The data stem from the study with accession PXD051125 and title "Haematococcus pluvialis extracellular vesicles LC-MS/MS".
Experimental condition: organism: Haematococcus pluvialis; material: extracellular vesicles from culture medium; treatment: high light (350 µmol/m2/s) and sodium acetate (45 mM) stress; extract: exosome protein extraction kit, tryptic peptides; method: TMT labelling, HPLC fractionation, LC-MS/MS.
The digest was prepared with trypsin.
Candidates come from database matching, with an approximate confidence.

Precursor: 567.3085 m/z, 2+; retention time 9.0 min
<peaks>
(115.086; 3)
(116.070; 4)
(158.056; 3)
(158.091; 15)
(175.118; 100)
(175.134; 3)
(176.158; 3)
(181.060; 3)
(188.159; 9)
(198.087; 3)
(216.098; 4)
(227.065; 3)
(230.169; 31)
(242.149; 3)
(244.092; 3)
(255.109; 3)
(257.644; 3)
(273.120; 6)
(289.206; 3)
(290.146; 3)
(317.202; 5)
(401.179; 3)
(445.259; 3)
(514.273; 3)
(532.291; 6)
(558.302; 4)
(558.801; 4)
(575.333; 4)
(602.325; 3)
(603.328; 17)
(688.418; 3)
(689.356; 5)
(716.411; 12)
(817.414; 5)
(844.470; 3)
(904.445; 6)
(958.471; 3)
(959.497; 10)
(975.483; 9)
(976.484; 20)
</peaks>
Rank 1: (tmt)-SQSAIQDR
P(correct): 99%
Mass error: -1.3 ppm
Intensity explained: 77%
Bonds covered: 7 of 7
What each peak is:
<peaks>
(115.086; 3) "unknown"
(116.070; 4) "unknown"
(158.056; 3) "unknown"
(158.091; 15) "y1-NH3"
(175.118; 100) "y1"
(175.134; 3) "unknown"
(176.158; 3) "unknown"
(181.060; 3) "unknown"
(188.159; 9) "unknown"
(198.087; 3) "int(QS-H2O)"
(216.098; 4) "int(QS)"
(227.065; 3) "unknown"
(230.169; 31) "cleaved tag"
(242.149; 3) "int(IQ)"
(244.092; 3) "int(QD)"
(255.109; 3) "unknown"
(257.644; 3) "unknown"
(273.120; 6) "y2-NH3"
(289.206; 3) "a1"
(290.146; 3) "y2"
(317.202; 5) "b1"
(401.179; 3) "y3-NH3"
(445.259; 3) "b2"
(514.273; 3) "unknown"
(532.291; 6) "b3"
(558.302; 4) "prec-H2O^2"
(558.801; 4) "prec-H2O^2 M+1"
(575.333; 4) "a4"
(602.325; 3) "y5"
(603.328; 17) "b4"
(688.418; 3) "a5"
(689.356; 5) "y6"
(716.411; 12) "b5"
(817.414; 5) "y7"
(844.470; 3) "b6"
(904.445; 6) "unknown"
(958.471; 3) "unknown"
(959.497; 10) "b7"
(975.483; 9) "unknown"
(976.484; 20) "unknown"
</peaks>